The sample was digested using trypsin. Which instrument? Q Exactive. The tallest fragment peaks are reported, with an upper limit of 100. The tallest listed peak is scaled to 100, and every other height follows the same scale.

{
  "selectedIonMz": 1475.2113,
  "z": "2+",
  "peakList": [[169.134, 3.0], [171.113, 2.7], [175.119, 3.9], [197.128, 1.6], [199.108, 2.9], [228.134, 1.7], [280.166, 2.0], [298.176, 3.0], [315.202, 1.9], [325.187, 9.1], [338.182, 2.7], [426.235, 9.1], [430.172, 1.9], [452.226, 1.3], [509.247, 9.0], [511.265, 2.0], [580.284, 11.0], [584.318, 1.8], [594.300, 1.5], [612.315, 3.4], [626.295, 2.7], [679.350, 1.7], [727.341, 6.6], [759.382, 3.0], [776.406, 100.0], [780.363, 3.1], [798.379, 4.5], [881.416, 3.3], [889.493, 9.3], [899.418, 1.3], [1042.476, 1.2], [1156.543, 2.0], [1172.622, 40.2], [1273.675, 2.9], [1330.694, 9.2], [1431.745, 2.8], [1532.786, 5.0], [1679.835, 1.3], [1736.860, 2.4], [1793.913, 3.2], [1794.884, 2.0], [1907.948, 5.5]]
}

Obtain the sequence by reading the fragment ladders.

The precursor, m/z 1475.2113 with charge state 2+, has neutral mass 2948.408 Da.

Starting from water plus a proton (19.018), the y series reads from the C-terminus:
y1 175.119: +156.101 = R
y2 338.182: +163.063 = Y
y3 452.226: +114.044 = N
y4 509.247: +57.021 = G
y5 580.284: +71.037 = A
y6 679.350: +99.066 = V
y7 776.406: +97.056 = P
y8 889.493: +113.087 = L/I
y10 1172.622: +283.129 = perhaps P + W (order unknown)
y11 1273.675: +101.053 = T
y12 1330.694: +57.019 = G
y13 1431.745: +101.051 = T
y14 1532.786: +101.041 = T
y16 1736.860: +204.074 = perhaps C + T, or F + G, or G + M(+15.99) (order unknown)
Interval from the last y ion to the full peptide (MH+): 1212.56 = an unresolved gap

Starting from a proton (1.007), the b series reads from the N-terminus:
b2 199.108: +198.101 = perhaps P + T (order unknown)
b3 298.176: +99.068 = V
b4 426.235: +128.059 = Q
b5 612.315: +186.080 = W
b6 727.341: +115.026 = D
b7 798.379: +71.038 = A
b8 899.418: +101.039 = T
b9 1042.476: +143.058 = E(+14.02)

Across the two ladders, b 1042.476 to the complement of y 1736.860: 171.09 = an unresolved gap

Together the steps give [198.101 Da]VQWDATE(me)[171.09 Da][204.074 Da]TTGT[283.129 Da]LPVAGNYR, with each open stretch written as its mass. Read L as L or I.

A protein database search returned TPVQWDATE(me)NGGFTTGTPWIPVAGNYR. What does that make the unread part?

TP accounts for the 198.101 gap (calc. 198.100).
NG accounts for the 171.09 gap (calc. 171.064).
GF accounts for the 204.074 gap (calc. 204.090).
PW accounts for the 283.129 gap (calc. 283.132).
Peptide mass: 2948.409 Da (calculated).

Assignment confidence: probable, 90%
Peak annotations: 776.406 is y_7, 1172.622 is y_10, 580.284 is y_5, 889.493 is y_8, 1330.694 is y_12, 325.187 is internal PVQ, 426.235 is b_4, 509.247 is y_4, 727.341 is b_6, 1907.948 is y_18, 1532.786 is y_14, 798.379 is b_7, 175.119 is y_1, 612.315 is b_5, 881.416 is b_8-18, 1793.913 is y_17, 780.363 is b_7-18, 298.176 is b_3, 169.134 is internal PV-28, 759.382 is y_7-17, 199.108 is b_2, 1273.675 is y_11, 1431.745 is y_13, 171.113 is a_2, 338.182 is y_2, 626.295 is internal PVQWD, 1736.860 is y_16, 511.265 is internal PVQW, 280.166 is b_3-18, 430.172 is internal QWD, 584.318 is a_5, 679.350 is y_6, 228.134 is internal VQ, 197.128 is internal PV, 594.300 is b_5-18, 899.418 is b_8, 452.226 is y_3, 1042.476 is b_9